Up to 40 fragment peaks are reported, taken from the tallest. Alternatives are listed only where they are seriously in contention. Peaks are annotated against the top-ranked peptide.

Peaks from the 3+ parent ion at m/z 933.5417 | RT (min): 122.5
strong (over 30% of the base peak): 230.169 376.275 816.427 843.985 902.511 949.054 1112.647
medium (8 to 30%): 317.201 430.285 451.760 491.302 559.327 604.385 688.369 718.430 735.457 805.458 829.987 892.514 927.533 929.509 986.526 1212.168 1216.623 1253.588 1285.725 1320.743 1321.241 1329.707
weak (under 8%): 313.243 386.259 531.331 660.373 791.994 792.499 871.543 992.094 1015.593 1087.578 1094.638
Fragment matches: 230.169 (whole tag); 317.201 (b1); 376.275 (y1); 430.285 (b2); 451.760 (y6++); 491.302 (y2); 531.331 (a3); 559.327 (b3); 604.385 (y3); 660.373 (a4); 688.369 (b4); 718.430 (y4); 735.457 (y9++); 791.994 (y10++); 792.499 (y10++ iso1); 805.458 (y5); 816.427 (b5); 843.985 (b11++); 892.514 (b12++); 902.511 (y6); 927.533 (precursor-H2O+++); 929.509 (b6); 949.054 (b13++); 986.526 (b7); 992.094 (y14++); 1015.593 (y7); 1087.578 (b8); 1094.638 (y8-H2O); 1112.647 (y8); 1212.168 (b18++); 1216.623 (b9); 1329.707 (b10)
Peptide candidates:
1) (+229.16)-SIEEQLGTEIK(+229.16)PIPSNIDK(+229.16) (firm, 99%)
Calculated mass: 2797.6046 Da
Explained intensity: 87%
Bonds covered: 18 of 18
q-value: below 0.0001
Taxon: Felis catus
Order not shown by the fragments: none

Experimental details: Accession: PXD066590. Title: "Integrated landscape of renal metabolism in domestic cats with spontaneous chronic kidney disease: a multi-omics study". Organism(s): Felis catus. The sample: material: kidney cortex. Protease for the digest: trypsin. Data acquired on Orbitrap Fusion Lumos.